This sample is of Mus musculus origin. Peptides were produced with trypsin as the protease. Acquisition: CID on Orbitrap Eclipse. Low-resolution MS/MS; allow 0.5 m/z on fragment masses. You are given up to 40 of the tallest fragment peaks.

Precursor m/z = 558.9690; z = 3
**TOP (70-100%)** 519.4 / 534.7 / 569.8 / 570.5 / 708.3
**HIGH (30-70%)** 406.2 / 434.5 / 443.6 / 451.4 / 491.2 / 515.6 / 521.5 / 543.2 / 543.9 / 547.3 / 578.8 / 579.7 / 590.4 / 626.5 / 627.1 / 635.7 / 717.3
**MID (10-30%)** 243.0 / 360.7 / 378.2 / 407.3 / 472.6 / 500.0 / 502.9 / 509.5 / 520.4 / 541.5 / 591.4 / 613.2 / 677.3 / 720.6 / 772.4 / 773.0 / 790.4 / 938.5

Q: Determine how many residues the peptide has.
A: Residue count: 12.

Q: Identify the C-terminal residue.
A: The residue is lysine (K).

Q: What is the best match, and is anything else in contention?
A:
1. (ac)-AEYLASIFGTEK(tmtpro) | 0.99

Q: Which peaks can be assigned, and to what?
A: [(451.4, "y1"), (443.6, "y5^2+"), (500.0, "y6^2+"), (543.2, "y7^2+"), (578.8, "y8^2+"), (635.7, "y9^2+"), (717.3, "y10^2+"), (243.0, "b2"), (406.2, "b3"), (519.4, "b4"), (590.4, "b5"), (677.3, "b6"), (790.4, "b7"), (613.2, "b11^2+"), (720.6, "y4-18"), (378.2, "a3"), (772.4, "b7-18 or y11-18^2+"), (407.3, "b3 iso1"), (520.4, "b4 iso1"), (591.4, "b5 iso1")]

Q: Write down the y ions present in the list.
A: y1, y5, y6, y7, y8, y9 and y10.